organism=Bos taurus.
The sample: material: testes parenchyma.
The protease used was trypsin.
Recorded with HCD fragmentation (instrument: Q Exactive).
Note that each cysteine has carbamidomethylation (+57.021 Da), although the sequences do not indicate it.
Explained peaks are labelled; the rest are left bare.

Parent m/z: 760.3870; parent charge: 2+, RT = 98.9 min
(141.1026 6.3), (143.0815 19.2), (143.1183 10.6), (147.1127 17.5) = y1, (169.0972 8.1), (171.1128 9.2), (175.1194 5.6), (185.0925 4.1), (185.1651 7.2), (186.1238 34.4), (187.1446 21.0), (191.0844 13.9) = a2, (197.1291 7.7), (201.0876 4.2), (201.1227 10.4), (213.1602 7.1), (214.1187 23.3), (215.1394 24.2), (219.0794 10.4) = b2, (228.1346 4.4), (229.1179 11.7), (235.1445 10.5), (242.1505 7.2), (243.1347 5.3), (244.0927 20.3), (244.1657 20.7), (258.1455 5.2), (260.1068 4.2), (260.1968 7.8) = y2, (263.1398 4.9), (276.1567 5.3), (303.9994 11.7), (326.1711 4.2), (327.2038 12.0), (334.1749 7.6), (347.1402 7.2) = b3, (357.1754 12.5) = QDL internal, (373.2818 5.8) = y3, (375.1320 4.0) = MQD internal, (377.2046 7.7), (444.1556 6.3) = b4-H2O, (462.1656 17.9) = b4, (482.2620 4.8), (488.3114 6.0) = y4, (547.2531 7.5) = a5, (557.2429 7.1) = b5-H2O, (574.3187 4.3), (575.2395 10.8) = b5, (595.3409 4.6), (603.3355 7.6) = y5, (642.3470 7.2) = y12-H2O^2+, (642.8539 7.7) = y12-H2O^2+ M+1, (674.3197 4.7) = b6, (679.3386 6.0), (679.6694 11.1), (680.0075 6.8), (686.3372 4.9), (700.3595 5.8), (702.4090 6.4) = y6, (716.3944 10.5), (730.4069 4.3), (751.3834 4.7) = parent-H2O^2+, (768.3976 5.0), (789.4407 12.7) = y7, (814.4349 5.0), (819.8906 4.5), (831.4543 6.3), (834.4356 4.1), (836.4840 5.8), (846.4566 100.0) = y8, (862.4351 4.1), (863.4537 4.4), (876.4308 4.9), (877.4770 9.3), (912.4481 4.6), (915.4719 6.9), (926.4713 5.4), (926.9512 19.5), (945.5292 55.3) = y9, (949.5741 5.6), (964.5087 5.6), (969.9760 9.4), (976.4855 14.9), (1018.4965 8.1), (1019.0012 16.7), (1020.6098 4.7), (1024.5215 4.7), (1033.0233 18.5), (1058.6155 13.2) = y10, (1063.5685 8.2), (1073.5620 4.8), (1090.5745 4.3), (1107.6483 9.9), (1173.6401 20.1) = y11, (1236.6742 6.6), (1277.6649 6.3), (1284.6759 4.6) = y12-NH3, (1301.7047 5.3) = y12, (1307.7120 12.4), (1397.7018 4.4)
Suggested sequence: SMQDLVGSVDDLLK - 99%
Modifications: none | Molecular formula: C64H110N16O24S | Mass error: -0.3 ppm | Intensity explained: 37% | Bonds covered: 12 of 13 | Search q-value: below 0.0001 | Neutral mass: 1518.759 Da | Stretches of unproven order: S1-M2